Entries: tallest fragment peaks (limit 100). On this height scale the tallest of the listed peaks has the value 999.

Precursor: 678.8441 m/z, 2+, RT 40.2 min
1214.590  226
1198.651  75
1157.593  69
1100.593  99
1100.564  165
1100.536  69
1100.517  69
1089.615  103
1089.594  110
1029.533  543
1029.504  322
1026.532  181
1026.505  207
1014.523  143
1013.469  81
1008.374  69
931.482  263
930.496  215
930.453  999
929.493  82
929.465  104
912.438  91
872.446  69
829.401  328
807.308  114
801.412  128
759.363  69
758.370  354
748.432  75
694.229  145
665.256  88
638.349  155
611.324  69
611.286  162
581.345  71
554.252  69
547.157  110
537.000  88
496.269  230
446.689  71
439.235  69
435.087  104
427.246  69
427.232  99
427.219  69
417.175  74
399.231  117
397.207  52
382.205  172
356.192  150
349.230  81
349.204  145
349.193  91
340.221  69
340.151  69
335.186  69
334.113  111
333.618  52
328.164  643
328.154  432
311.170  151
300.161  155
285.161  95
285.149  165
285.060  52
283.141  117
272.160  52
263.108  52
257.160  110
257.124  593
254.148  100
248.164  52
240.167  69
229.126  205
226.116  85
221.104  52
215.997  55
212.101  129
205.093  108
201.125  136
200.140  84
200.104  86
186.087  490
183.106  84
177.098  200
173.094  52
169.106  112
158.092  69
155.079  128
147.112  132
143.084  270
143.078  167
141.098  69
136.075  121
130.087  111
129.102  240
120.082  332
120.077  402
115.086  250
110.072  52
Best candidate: AAGGAVTAFDFTTK
Assignment confidence: 0.99
Also possible: none close
Modifications: none | Calculated monoisotopic mass: 1355.6721 Da | Precursor error: +1.1 ppm | Intensity explained: 47% | Observed mass: 1355.674 Da | Stretches of unproven order: none
Assignments: 115.09 is a2 | 120.08 is imm(F) | 129.10 is y1-18 | 130.09 is y1-17 | 143.08 is b2 | 147.11 is y1 | 186.09 is internal AGG | 200.10 is b3 | 229.13 is a4 | 248.16 is y2 | 254.15 is internal AVT-18 | 257.12 is b4 | 272.16 is internal AVT | 300.16 is a5 | 328.16 is b5 | 349.20 is y3 | 399.23 is a6 | 427.23 is b6 | 496.27 is y4 | 611.29 is y5 | 758.37 is y6 | 759.36 is y6+i | 829.40 is y7 | 912.44 is y8-18 | 930.45 is y8 | 1029.53 is y9 | 1100.56 is y10 | 1157.59 is y11 | 1214.59 is y12

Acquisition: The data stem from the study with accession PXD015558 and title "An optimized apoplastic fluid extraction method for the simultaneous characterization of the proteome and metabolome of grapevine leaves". The sample was obtained from Vitis vinifera. Sample details: material: leaf apoplastic fluid; extract: apoplastic proteins, methanol/ammonium acetate precipitated, in-gel trypsin digest. Enzyme used for proteolysis: trypsin. The instrument was TripleTOF 6600.